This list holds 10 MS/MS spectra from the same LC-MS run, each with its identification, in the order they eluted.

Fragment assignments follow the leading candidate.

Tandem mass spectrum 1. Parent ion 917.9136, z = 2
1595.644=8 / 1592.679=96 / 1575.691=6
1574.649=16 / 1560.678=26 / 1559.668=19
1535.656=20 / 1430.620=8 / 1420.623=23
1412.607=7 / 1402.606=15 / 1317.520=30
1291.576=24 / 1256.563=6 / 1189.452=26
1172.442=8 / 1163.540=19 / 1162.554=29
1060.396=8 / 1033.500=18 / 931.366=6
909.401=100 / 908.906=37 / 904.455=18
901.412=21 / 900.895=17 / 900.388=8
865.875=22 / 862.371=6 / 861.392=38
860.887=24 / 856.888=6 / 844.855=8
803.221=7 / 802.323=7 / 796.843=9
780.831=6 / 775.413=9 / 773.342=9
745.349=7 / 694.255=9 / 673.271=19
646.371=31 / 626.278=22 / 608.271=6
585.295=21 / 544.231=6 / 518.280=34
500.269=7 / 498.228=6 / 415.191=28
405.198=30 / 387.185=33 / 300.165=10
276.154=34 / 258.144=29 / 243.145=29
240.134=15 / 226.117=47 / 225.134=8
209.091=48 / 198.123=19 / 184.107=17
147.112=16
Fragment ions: 909.40 = precursor-NH3++; 1592.68 = y13; 226.12 = b2-NH3; 861.39 = y14++ iso1; 908.91 = precursor-H2O++; 518.28 = y4; 276.15 = y2; 387.19 = y3-H2O; 646.37 = y5; 1317.52 = b11; 405.20 = y3; 258.14 = y2-H2O; 243.15 = b2; 1162.55 = y9; 415.19 = b4; 1560.68 = b13 iso1; 1189.45 = b10; 1291.58 = y10; 860.89 = y14++; 1420.62 = y11; 1535.66 = y12; 673.27 = b6; 1559.67 = b13; 904.46 = y7; 1033.50 = y8; 147.11 = y1; 1574.65 = y13-H2O; 1402.61 = y11-H2O; 300.17 = b3; 796.84 = y13++; 775.41 = y6; 844.86 = b14++; 1430.62 = b12; 225.13 = b2-H2O; 1060.40 = b9; 1172.44 = b10-NH3; 802.32 = b7; 1412.61 = b12-H2O; 500.27 = y4-H2O; 544.23 = b5; 931.37 = b8
Match: NKGDEEEEEEKLEEK (firm)

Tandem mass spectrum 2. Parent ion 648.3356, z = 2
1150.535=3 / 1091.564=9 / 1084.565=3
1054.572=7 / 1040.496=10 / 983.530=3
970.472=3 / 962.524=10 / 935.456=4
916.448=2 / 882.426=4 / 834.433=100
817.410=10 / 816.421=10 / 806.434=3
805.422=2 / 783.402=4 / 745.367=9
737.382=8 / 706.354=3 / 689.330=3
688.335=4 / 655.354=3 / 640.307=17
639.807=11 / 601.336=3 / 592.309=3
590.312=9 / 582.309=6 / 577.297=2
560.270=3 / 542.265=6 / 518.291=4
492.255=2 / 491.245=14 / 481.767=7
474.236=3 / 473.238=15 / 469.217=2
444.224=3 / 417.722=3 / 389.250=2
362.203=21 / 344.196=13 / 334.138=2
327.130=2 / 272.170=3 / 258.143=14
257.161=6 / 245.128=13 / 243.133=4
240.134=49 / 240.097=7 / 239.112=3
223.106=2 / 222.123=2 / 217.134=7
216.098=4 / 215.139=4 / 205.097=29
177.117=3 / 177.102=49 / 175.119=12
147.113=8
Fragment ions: 834.43 = y7; 177.10 = a2; 205.10 = b2; 362.20 = y3; 473.24 = y4-H2O; 491.25 = y4; 258.14 = y2-NH3; 344.20 = internal PFV; 245.13 = internal PF; 962.52 = y8; 817.41 = y7-NH3; 816.42 = y7-H2O; 1091.56 = y9; 590.31 = y5; 737.38 = y6; 147.11 = y1; 481.77 = y8++; 217.13 = internal PF-CO; 257.16 = y2-H2O; 216.10 = internal SQ; 560.27 = internal PFVES; 444.22 = b4-H2O; 689.33 = b6-NH3; 417.72 = y7++; 706.35 = b6; 916.45 = b8-H2O; 805.42 = b7; 334.14 = b3
Match: GFEKPFVESQK (firm)
Probably mixed in: IEASLQHEITR [z=2] - 175.12 = y1; 243.13 = b2; 389.25 = y3; 518.29 = y4; 655.35 = y5; 983.53 = y8

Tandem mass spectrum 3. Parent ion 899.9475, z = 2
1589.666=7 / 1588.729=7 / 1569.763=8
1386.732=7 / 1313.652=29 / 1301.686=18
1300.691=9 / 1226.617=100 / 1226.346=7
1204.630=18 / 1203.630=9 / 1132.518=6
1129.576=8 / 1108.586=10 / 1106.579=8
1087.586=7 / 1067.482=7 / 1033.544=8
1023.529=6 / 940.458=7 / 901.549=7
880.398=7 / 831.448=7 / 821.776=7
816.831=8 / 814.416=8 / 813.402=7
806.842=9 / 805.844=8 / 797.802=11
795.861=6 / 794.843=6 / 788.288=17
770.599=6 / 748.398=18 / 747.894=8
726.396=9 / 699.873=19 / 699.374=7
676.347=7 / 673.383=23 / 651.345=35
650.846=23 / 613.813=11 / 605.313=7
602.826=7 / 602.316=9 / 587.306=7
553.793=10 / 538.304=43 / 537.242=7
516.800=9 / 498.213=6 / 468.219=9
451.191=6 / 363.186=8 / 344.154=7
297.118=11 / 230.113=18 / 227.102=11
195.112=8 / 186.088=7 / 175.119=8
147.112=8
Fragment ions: 1226.62 = y11; 1313.65 = y12; 230.11 = b2; 613.81 = y11++; 468.22 = b6-H2O; 1569.76 = y16; 147.11 = y1; 1129.58 = y10; 605.31 = y5; 344.15 = b4; 587.31 = y5-H2O; 186.09 = internal GGA; 676.35 = y6
Match: TQGGAASPPEVQAEELSK (good)

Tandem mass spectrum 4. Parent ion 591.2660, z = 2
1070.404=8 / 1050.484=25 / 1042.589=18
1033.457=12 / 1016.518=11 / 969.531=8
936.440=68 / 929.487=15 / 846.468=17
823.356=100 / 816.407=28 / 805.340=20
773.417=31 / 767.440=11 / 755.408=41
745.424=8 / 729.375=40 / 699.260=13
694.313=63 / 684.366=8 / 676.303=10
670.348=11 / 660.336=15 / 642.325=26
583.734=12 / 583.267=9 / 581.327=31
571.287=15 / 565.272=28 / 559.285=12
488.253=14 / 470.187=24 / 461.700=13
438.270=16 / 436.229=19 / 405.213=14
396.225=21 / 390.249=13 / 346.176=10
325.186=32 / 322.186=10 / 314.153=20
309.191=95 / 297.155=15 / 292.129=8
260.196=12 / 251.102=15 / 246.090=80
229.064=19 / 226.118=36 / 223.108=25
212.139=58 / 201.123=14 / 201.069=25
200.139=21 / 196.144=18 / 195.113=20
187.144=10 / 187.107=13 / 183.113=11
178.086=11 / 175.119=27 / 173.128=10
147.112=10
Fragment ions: 823.36 = y6; 246.09 = b2; 936.44 = y7; 694.31 = y5; 565.27 = y4; 175.12 = y1; 1050.48 = y8; 805.34 = y6-H2O; 436.23 = y3; 229.06 = b2-NH3; 1033.46 = y8-NH3; 676.30 = y5-H2O; 322.19 = y2
Match: MNIEEENFR (firm)

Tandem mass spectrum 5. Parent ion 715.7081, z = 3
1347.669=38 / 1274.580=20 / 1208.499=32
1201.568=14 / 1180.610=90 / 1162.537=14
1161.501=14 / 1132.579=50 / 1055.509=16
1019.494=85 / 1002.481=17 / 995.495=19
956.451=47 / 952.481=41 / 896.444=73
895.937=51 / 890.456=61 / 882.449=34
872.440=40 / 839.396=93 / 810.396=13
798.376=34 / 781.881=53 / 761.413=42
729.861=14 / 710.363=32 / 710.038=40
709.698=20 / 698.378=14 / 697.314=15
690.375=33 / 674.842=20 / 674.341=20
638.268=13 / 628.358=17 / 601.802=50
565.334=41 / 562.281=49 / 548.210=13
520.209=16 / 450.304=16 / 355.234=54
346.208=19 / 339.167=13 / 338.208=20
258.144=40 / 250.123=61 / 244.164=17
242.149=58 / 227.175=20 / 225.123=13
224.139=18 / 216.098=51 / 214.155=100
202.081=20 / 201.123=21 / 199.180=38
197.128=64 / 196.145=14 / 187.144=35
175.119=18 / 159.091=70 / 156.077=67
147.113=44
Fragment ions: 214.16 = a2; 839.40 = y15++; 1019.49 = y9; 896.44 = y16++ iso1; 890.46 = y8; 242.15 = b2; 355.23 = b3; 781.88 = y14++; 895.94 = y16++; 216.10 = internal SQ; 1132.58 = y10; 562.28 = y5; 147.11 = y1; 761.41 = y7; 952.48 = y17++; 565.33 = b5-H2O; 872.44 = y8-H2O; 710.04 = precursor-H2O+++ iso1; 258.14 = y2-NH3; 1347.67 = y12; 199.18 = internal LL-CO; 690.38 = y6; 227.18 = internal LL; 674.84 = y12++ iso1; 709.70 = precursor-H2O+++; 674.34 = y12++; 338.21 = b3-NH3; 346.21 = y3; 224.14 = b2-H2O; 450.30 = b4-H2O; 729.86 = y13-NH3++; 225.12 = b2-NH3
Match: QLLLDSQSQLEEAKSEAQK (firm)

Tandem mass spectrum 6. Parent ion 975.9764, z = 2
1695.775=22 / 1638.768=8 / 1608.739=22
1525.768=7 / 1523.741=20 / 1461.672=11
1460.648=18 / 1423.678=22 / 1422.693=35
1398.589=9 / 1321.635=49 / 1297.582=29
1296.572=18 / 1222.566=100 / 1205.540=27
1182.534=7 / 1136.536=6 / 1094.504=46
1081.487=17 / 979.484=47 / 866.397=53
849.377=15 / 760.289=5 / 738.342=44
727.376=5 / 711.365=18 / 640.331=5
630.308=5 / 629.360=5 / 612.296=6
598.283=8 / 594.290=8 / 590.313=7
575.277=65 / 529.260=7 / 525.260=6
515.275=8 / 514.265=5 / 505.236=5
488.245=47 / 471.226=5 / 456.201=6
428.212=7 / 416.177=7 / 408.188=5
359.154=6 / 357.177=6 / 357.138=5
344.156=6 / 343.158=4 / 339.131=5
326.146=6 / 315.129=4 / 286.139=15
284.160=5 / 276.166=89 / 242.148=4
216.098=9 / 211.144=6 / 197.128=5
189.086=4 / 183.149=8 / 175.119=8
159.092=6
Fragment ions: 1222.57 = y10; 276.17 = y2; 575.28 = y5; 866.40 = y7; 1321.64 = y11; 488.25 = y4; 979.48 = y8; 1094.50 = y9; 738.34 = y6; 1422.69 = y12; 1205.54 = y10-NH3; 1695.78 = y15; 1523.74 = y13; 711.37 = b8-H2O; 286.14 = internal IGD; 849.38 = y7-NH3; 175.12 = y1; 1638.77 = y14; 428.21 = b5; 529.26 = b6; 612.30 = b7-H2O; 357.18 = internal QDI; 630.31 = b7; 242.15 = internal IQ; 343.16 = internal VQD
Match: AAIGDTTVQDIQYSPDTR (firm)

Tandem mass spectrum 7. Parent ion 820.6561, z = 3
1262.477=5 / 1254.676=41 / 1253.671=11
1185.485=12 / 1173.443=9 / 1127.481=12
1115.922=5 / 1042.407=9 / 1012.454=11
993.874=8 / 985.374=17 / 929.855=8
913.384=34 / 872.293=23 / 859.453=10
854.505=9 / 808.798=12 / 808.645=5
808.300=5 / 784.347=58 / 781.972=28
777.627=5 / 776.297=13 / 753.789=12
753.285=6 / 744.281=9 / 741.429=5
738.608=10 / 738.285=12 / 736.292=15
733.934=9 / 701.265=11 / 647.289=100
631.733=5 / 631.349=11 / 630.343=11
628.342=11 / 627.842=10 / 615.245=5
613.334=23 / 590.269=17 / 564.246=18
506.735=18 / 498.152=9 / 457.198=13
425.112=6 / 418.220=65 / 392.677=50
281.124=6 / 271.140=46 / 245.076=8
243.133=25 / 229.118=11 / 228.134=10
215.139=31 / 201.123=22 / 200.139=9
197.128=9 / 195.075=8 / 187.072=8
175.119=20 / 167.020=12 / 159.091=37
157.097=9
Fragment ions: 647.29 = y6; 418.22 = y3; 784.35 = y7; 392.68 = y7++; 159.09 = immonium W; 913.38 = y8; 215.14 = internal LE-CO; 243.13 = internal LE; 201.12 = internal DL-CO; 175.12 = y1; 564.25 = y10++; 506.74 = y9++; 590.27 = y5; 457.20 = y8++; 1127.48 = y10; 229.12 = internal DL; 1012.45 = y9; 1173.44 = y21++; 187.07 = internal GE; 245.08 = internal ED; 195.08 = b2-NH3; 1115.92 = y20-H2O++
Match: NPCGEEDLEGWCDVEHGGDGWR (good)

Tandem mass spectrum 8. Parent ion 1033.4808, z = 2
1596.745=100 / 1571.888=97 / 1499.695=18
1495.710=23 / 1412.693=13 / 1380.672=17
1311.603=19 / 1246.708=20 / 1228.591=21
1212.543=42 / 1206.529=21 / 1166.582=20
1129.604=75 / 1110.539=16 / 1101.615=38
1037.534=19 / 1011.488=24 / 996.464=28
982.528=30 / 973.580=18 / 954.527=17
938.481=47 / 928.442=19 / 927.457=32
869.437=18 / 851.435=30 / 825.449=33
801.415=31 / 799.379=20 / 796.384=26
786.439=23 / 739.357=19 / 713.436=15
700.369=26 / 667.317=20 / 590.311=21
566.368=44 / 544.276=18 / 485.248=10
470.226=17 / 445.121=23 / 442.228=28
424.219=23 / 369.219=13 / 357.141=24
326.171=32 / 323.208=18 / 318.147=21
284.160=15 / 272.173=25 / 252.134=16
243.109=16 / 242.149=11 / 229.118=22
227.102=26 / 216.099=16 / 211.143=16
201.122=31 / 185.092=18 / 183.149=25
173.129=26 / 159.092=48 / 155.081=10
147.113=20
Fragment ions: 1596.75 = y14; 1212.54 = y10; 442.23 = a5; 996.46 = y8; 796.38 = y6; 357.14 = b4; 147.11 = y1; 1311.60 = y11; 1499.70 = y13; 470.23 = b5
Match: DSGPLPSTVSEAEFEEIMK (good)

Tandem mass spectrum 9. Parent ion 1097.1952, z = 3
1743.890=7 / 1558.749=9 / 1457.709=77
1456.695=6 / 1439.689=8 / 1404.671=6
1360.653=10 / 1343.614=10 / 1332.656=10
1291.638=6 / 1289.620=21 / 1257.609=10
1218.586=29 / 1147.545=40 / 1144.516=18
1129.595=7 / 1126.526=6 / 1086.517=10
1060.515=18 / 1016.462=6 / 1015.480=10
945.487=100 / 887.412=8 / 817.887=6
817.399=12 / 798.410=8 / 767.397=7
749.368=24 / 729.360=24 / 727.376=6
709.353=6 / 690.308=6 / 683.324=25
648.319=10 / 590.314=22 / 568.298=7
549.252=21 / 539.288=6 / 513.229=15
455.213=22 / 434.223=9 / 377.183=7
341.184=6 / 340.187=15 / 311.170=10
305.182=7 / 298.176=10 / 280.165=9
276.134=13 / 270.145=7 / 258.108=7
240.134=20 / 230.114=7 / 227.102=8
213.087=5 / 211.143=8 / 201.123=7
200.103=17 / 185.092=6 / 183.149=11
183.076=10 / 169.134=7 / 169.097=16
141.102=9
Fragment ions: 945.49 = y9; 1457.71 = y15; 1147.55 = y11; 1218.59 = y12; 683.32 = internal PLEDLD; 729.36 = y15++; 749.37 = y7; 455.21 = internal PLED; 1289.62 = y13; 549.25 = y5; 240.13 = internal PAA; 1060.52 = y10; 200.10 = b2; 169.10 = internal PA; 340.19 = internal PLE; 513.23 = internal PAAASD; 276.13 = internal FQ; 183.15 = internal PL-CO; 311.17 = internal PAAA; 298.18 = internal PVT; 648.32 = y6; 1086.52 = b10; 183.08 = b2-NH3; 1360.65 = y14; 1343.61 = b12; 434.22 = y4; 1558.75 = y16; 280.17 = internal PVT-H2O; 141.10 = internal PA-CO; 211.14 = internal PL; 568.30 = internal PLEDL; 230.11 = internal QT; 258.11 = internal QE; 377.18 = internal FQT; 305.18 = y3; 767.40 = b7; 270.15 = internal TPA; 201.12 = y2-NH3; 539.29 = b5; 341.18 = internal TPAA; 185.09 = internal DP-CO; 1456.70 = b13; 213.09 = internal DP
Match: AQPLEDLDGFQELFQTPAAASDPVTVDESAK (firm)

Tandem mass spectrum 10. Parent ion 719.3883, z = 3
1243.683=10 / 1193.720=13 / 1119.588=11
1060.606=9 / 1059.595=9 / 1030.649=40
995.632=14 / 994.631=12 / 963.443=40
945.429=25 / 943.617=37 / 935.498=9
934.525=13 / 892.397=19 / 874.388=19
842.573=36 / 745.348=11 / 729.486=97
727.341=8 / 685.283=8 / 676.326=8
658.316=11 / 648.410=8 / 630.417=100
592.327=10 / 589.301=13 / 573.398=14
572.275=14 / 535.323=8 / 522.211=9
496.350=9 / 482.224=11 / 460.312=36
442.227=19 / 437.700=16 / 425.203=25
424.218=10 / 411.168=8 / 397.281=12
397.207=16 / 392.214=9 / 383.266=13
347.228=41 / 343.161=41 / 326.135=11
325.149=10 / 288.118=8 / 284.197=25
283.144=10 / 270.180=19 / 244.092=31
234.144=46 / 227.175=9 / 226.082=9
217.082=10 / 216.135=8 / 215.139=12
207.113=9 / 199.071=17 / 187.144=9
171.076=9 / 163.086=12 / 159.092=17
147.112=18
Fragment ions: 630.42 = y6; 729.49 = y7; 234.14 = y2; 343.16 = b3; 347.23 = y3; 1030.65 = y10; 963.44 = b9; 943.62 = y9; 460.31 = y4; 842.57 = y8; 244.09 = b2; 425.20 = b4-NH3; 945.43 = b9-H2O; 284.20 = internal GLL; 892.40 = b8; 874.39 = b8-H2O; 270.18 = internal LVG; 442.23 = b4; 147.11 = y1; 199.07 = internal SE-H2O; 572.28 = b5-NH3; 573.40 = y5; 383.27 = internal LVGL; 589.30 = b5; 1193.72 = y11; 397.28 = internal GLLL; 215.14 = internal TL; 326.14 = b3-NH3; 658.32 = b6-H2O; 745.35 = b7-H2O; 424.22 = b4-H2O; 325.15 = b3-H2O; 217.08 = internal SE; 227.18 = internal LL; 226.08 = b2-H2O; 187.14 = internal TL-CO; 676.33 = b6; 288.12 = internal SEA; 216.14 = y2-H2O
Match: QDVVFSSEAYSTLVGLLLSK (firm)

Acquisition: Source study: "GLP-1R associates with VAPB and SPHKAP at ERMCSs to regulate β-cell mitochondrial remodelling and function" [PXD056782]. The sample derives from Rattus norvegicus. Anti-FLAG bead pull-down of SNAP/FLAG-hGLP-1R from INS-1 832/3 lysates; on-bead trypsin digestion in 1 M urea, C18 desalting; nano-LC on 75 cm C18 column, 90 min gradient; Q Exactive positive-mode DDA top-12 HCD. The sample: material: beta cell line (insulinoma cells); extract: anti-FLAG co-immunoprecipitate, on-bead tryptic digest. Enzyme used for proteolysis: trypsin. Instrument: Q Exactive, HCD.